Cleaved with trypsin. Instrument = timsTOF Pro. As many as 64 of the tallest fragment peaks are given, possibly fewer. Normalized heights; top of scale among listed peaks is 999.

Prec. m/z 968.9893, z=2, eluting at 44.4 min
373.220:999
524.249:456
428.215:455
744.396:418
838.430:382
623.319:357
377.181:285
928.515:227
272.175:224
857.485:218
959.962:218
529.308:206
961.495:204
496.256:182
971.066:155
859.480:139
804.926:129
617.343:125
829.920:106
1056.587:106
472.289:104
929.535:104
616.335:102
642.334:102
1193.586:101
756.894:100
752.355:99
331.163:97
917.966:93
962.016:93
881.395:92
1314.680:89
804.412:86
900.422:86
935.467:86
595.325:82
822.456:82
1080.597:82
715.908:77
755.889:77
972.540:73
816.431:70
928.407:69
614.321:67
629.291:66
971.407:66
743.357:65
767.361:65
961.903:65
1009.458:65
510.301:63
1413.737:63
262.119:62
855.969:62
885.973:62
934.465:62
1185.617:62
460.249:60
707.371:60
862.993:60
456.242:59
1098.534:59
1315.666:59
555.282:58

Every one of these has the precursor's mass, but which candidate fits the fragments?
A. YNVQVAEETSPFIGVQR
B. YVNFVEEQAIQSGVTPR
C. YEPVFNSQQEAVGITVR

Answer B: YVNFVEEQAIQSGVTPR. Series b and y, matched ions: 1 for A, 20 for B and 1 for C.

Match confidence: firm, 99%
Ions assigned: y3 373.22; b4 524.25; y7 744.40; b5 623.32; b3 377.18; y9 928.52; y2 272.18; y8 857.49; y5 529.31; a4 496.26; y10 1056.59; y4 472.29; y6 616.34; b10 1193.59; b6 752.36; b7 881.40; y12 1314.68; a5 595.33; b8 1009.46; y13 1413.74; internal NF 262.12; y11 1185.62; y13 2+ 707.37; y9-NH3 2+ 456.24